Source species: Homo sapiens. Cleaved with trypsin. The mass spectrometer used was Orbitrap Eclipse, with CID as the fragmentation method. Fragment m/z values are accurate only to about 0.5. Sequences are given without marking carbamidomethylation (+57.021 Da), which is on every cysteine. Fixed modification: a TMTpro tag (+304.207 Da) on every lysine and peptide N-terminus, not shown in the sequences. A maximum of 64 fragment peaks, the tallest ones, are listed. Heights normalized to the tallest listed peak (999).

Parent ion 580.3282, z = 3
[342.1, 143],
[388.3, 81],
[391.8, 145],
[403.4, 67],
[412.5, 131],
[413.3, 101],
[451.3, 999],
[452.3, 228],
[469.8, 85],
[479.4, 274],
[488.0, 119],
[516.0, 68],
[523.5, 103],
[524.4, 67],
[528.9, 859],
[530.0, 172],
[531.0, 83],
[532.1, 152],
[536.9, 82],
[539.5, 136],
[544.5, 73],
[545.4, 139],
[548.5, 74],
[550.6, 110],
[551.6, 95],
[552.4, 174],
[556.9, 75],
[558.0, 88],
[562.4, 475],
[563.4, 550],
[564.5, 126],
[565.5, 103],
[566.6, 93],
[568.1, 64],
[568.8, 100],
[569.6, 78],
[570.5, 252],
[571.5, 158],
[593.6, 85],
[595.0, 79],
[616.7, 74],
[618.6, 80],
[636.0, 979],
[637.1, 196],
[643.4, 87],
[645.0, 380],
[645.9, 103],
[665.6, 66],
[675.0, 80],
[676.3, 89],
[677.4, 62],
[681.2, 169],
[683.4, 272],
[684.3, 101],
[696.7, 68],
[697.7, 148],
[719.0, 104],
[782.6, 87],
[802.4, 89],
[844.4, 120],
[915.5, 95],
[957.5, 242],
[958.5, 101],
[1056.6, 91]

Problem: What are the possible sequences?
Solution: {"FGDGYIVTMK": "99%"}

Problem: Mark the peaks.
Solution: 391.8 is y4^2; 451.3 is y1; 479.4 is b6^2; 528.9 is b7^2; 636.0 is b9-H2O^2; 645.0 is b9^2; 683.4 is y3; 684.3 is y3 13C; 782.6 is y4; 844.4 is b5; 957.5 is b6; 958.5 is b6 13C; 1056.6 is b7

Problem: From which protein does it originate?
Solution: Retinal-specific phospholipid-transporting ATPase ABCA4 (ABCA4, P78363), residues 2161 to 2170.

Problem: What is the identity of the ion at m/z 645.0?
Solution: The signal at m/z 645.0 corresponds to b9^2, namely the first 9 residues (FGDGYIVTM), charge 2+.